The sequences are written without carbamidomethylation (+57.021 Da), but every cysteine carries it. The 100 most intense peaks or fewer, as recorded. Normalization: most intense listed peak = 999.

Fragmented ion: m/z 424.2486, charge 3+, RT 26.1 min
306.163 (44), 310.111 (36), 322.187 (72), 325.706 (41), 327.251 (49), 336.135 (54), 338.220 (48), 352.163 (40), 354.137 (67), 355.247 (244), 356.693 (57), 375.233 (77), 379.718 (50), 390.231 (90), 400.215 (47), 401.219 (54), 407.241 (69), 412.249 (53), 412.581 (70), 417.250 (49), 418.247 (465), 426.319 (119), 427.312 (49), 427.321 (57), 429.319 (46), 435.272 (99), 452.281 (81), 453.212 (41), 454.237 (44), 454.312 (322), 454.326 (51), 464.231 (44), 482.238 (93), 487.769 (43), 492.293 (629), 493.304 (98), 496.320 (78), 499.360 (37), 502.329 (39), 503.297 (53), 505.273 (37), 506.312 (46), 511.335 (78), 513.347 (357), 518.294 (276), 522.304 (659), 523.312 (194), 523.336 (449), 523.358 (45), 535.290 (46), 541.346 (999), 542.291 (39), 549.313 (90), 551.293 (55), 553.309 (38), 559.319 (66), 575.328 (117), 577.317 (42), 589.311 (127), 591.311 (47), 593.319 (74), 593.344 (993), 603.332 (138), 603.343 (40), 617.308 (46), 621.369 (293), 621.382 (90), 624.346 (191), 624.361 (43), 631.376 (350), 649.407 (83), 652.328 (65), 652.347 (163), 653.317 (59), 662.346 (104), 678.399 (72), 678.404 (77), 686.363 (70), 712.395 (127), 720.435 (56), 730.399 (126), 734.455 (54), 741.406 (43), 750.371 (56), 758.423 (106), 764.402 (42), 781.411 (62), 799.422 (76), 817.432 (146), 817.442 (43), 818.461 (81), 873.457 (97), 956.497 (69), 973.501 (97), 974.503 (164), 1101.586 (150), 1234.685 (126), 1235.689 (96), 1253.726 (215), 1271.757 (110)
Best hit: RVVVSHTGIFR - 0.90
Chemical formula: C57H95N19O14 | Share of listed intensity explained: 47% | Backbone bonds with an ion: 7 of 10 | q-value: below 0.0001 | From protein: Small ribosomal subunit protein bS1 (D1631_12990, A0A3M7L991)
Explained peaks: 322.19 (y2); 435.27 (y3); 492.29 (y4); 593.34 (y5); 730.40 (y6); 817.43 (y7); 355.25 (b3); 454.31 (b4); 541.35 (b5); 678.40 (b6); 390.23 (b7^2); 575.33 (y5-H2O); 712.40 (y6-H2O); 356.69 (y6-H2O^2); 799.42 (y7-H2O); 400.22 (y7-H2O^2); 549.31 (y10-NH3^2); 338.22 (b3-NH3); 523.34 (b5-H2O); 818.46 (b8-H2O); 327.25 (a3); 426.32 (a4); 513.35 (a5); 418.25 (parent-H2O^3); 427.32 (a4 M+1)
Looks chimeric with: GLKTDHVFISR (3+), giving 375.23 (y3); 522.30 (y4); 621.37 (y5); 873.46 (y7); 974.50 (y8)

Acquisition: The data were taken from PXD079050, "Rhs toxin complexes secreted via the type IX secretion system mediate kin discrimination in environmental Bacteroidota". The analysed material came from Chryseobacterium nematophagum. Recorded for this sample: material: culture supernatant (secreted proteins); time: overnight culture; extract: TCA precipitation. The proteins had been digested by trypsin. Instrument: timsTOF HT.